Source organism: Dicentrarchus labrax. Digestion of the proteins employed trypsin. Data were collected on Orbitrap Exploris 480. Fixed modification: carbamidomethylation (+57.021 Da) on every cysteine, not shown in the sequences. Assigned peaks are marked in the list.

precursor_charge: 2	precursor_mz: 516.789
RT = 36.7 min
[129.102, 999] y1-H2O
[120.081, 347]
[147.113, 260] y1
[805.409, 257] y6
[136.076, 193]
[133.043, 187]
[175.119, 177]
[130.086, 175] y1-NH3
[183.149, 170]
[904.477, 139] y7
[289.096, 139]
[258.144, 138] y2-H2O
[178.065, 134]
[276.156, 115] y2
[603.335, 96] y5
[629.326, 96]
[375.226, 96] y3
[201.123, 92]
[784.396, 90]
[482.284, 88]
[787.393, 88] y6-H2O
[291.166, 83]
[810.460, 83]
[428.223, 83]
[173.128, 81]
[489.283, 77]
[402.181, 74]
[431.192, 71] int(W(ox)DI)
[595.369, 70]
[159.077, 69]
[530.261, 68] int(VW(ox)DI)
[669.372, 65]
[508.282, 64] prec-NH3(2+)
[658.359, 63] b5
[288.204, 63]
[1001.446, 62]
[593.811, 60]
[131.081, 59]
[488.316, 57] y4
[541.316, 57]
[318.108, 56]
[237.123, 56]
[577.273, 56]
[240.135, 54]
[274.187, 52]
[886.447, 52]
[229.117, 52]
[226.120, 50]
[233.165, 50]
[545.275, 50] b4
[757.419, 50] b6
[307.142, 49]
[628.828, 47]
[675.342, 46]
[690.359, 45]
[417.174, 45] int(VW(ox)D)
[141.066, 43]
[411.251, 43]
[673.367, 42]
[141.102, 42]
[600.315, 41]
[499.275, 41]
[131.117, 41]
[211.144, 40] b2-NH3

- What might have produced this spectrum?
  KVW(ox)DIVEK, probability 90%

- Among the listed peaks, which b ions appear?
  b4, b5 and b6.